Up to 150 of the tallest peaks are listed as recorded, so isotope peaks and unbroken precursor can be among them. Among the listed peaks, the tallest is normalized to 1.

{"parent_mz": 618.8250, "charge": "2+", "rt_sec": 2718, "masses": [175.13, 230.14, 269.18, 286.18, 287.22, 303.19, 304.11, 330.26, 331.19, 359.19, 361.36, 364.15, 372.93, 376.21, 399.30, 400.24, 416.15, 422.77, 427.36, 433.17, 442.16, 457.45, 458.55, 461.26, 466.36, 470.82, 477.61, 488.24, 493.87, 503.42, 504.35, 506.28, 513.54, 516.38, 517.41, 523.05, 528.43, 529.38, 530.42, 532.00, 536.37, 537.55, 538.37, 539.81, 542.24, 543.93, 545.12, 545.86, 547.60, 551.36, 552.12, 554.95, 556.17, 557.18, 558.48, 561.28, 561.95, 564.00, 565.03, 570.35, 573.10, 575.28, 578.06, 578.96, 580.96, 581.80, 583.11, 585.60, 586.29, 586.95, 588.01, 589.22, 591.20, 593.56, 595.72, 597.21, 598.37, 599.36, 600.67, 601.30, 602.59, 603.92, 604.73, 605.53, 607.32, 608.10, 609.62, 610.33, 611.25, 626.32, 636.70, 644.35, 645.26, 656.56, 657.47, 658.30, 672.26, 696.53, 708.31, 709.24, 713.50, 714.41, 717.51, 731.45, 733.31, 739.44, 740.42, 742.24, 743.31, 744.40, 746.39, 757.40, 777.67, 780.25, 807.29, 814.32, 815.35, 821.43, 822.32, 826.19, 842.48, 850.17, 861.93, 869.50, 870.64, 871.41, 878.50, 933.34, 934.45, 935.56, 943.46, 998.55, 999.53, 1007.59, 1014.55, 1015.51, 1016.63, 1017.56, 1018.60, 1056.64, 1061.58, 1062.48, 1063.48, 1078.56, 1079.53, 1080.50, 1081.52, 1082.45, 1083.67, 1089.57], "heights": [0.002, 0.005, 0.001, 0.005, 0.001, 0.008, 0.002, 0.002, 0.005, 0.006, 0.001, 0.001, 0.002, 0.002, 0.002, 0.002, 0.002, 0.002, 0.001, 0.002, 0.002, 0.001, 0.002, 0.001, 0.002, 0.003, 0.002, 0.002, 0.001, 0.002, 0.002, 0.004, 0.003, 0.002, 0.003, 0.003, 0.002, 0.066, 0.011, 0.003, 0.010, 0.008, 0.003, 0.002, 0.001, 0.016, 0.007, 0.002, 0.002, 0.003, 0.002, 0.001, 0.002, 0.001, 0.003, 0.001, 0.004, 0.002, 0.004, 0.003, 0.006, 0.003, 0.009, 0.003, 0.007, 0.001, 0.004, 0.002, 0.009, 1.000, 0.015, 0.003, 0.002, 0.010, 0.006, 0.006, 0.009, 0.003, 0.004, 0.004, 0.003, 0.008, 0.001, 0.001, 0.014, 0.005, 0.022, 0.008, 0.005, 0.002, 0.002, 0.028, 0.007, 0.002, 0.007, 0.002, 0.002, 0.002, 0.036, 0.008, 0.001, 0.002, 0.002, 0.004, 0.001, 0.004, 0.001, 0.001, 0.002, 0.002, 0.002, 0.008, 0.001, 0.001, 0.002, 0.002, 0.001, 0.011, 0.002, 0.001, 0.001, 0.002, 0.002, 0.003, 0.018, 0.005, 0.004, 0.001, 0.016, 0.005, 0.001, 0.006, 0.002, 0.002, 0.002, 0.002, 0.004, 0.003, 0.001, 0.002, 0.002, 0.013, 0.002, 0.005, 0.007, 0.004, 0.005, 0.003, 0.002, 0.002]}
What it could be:
* [+229.1629]-EM[+15.9949]SDIIQR: probable, 90%
Mods: a TMT 6/10/11-plex tag on the N-terminus and oxidation on M2
Formula: C48[13C]4H90N13[15N]O18S
Calculated monoisotopic mass: 1235.6383 Da
Precursor mass error: -2.3 ppm
Explained intensity: 10%
Backbone bonds with an ion: 2 of 7
Protein: Guanine nucleotide-binding protein G(t) subunit alpha-1 (Gnat1, P20612)
Residues: 118-125
Protein's organism: Mus musculus
Measured neutral mass: 1235.635 Da
Peak labels:
y4 529.38
y4 isotope 530.42
precursor-H2O 2+ 609.62
y5 644.35
y5 isotope 645.26
b4 708.31
b4 isotope 709.24

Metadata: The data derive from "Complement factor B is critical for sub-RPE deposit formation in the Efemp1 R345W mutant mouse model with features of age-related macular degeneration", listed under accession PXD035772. This one is from Mus musculus. Cleavage enzyme: trypsin. MS instrument: Orbitrap Fusion Lumos | fragmentation: CID. Fragment m/z values are accurate only to about 0.5.